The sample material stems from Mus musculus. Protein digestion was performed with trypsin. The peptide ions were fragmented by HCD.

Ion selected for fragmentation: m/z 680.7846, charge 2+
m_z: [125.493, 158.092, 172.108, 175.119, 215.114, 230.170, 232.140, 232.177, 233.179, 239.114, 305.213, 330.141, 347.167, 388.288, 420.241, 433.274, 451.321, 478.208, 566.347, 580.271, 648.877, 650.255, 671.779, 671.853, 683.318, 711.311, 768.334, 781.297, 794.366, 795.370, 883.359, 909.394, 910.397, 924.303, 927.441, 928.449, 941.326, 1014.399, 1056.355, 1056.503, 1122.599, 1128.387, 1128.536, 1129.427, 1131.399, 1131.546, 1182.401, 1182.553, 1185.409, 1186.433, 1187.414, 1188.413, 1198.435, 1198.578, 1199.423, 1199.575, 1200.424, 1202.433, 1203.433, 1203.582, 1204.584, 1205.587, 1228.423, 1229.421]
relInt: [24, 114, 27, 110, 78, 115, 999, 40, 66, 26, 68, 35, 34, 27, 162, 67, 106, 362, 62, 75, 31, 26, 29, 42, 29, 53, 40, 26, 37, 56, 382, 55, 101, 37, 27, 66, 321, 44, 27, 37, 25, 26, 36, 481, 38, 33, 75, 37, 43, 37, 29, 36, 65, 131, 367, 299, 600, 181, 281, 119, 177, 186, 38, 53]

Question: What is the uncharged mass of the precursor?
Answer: 1359.555 Da [(m/z − 1.00728) × 2].

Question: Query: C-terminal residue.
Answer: Residue: arginine (R).

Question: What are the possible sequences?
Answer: [TMTpro]-DC[Carbamidomethyl]MGDMDGR
Assignment confidence: 99%

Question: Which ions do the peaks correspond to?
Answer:
ion	m/z
y1-NH3+	158.092
y1+	175.119
y2-NH3+	215.114
y2+	232.140
cleaved tag	305.213
y3-NH3+	330.141
y3+	347.167
b1+	420.241
y4+	478.208
b2+	580.271
y6+	650.255
precursor-H2O++	671.779
a3+	683.318
b3+	711.311
b4+	768.334
y7+	781.297
b5+	883.359
y8-NH3+	924.303
y8+	941.326
b6+	1014.399
b7+	1129.427

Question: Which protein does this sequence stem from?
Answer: ADP-ribosylhydrolase ARH1 (Adprh, P54923), residues 94 to 102.

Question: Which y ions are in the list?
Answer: y1, y2, y3, y4, y6, y7 and y8.

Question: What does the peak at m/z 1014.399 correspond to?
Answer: For m/z 1014.399, the assignment is b6+: the first 6 residues (DCMGDM), charge 1+.

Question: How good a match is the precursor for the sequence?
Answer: Computed m/z 680.7844, giving +0.3 ppm error.